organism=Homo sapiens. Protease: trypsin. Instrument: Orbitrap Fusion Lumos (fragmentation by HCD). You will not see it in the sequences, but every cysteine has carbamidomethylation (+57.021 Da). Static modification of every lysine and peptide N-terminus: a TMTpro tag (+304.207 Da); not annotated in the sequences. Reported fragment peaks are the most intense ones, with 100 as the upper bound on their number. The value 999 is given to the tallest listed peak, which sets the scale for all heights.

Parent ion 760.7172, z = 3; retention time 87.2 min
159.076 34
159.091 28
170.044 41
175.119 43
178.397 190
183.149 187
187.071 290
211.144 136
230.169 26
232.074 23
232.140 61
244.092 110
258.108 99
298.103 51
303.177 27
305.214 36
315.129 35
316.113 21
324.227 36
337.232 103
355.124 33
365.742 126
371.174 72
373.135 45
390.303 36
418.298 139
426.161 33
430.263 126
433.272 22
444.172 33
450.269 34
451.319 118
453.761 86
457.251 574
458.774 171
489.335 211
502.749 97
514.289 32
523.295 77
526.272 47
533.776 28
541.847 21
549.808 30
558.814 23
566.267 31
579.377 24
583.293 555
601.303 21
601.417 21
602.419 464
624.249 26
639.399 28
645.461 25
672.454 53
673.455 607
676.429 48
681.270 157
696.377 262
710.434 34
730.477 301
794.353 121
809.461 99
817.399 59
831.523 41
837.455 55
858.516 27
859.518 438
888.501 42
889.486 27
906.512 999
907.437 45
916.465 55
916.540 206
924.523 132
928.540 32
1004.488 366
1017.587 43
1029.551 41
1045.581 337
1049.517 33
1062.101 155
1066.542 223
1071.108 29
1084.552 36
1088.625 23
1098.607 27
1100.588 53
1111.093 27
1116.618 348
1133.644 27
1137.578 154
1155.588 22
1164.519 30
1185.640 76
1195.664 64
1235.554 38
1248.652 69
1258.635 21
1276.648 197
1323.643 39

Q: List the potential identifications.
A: LALAGEGEACPLLGS(ph)PGAGR - 99%

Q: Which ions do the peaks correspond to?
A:
- 175.119: y1
- 232.140: y2
- 303.177: y3
- 457.251: y5
- 624.249: y6
- 681.270: y7
- 794.353: y8
- 907.437: y9
- 1004.488: y10
- 502.749: y10 2+
- 1164.519: y11
- 1235.554: y12
- 418.298: b1
- 489.335: b2
- 602.419: b3
- 673.455: b4
- 730.477: b5
- 859.518: b6
- 916.540: b7
- 1045.581: b8
- 1116.618: b9
- 1276.648: b10
- 526.272: y6-H3PO4
- 583.293: y7-H3PO4
- 696.377: y8-H3PO4
- 809.461: y9-H3PO4
- 906.512: y10-H3PO4
- 453.761: y10-H3PO4 2+
- 1066.542: y11-H3PO4
- 533.776: y11-H3PO4 2+
- 1137.578: y12-H3PO4
- 1323.643: y14-H3PO4
- 1098.607: b9-H2O
- 1258.635: b10-H2O
- 390.303: a1
- 645.461: a4
- 831.523: a6
- 1017.587: a8
- 1088.625: a9
- 1248.652: a10
- 159.076: internal-GE-CO
- 183.149: internal-PL-CO
- 187.071: internal-GE
- 211.144: internal-PL
- 232.074: internal-AC
- 244.092: internal-GEG
- 258.108: internal-AGE
- 298.103: internal-EGE-H2O
- 315.129: internal-AGEG
- 316.113: internal-EGE
- 324.227: internal-PLL
- 371.174: internal-CPL
- 373.135: internal-GEGE
- 305.214: cleaved tag

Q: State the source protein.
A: Interleukin-17 receptor A (IL17RA, Q96F46), residues 694 to 713.

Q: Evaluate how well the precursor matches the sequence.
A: Theoretical m/z 760.7175; mass error -0.4 ppm.

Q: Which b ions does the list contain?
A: b1, b2, b3, b4, b5, b6, b7, b8, b9 and b10.